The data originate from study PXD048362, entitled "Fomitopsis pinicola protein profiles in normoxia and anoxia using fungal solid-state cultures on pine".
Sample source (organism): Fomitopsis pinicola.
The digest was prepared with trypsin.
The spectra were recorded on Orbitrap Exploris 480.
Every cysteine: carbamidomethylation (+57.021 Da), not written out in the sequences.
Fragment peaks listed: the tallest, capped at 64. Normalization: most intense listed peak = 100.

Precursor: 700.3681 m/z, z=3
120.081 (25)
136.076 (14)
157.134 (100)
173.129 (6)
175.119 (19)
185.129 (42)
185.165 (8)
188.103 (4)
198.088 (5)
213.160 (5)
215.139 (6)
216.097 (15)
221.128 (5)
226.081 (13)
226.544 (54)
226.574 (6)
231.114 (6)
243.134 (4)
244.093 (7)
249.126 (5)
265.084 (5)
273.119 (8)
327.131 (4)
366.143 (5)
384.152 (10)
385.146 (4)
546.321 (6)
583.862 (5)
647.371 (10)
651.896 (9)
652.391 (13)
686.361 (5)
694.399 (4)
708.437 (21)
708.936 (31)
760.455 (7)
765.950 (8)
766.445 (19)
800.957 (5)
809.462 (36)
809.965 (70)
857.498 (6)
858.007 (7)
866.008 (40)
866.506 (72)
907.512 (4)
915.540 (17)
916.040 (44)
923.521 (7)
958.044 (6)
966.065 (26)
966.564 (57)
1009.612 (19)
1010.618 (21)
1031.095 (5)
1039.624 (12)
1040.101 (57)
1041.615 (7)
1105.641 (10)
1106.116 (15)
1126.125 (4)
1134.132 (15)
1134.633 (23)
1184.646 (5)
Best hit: LVSFLASEEAEYITGQTIK
Certainty: high
Next best: none close
Cleavages seen: 5 of 18
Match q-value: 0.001
Residues whose order the peaks leave open: L1-V2, S3-E11, G15-K19
Peak labels: y5 (546.321), y6 (647.371), y7 (760.455), y8 (923.521), b2 (213.160), a2 (185.165), imm. F (120.081), imm. Y (136.076)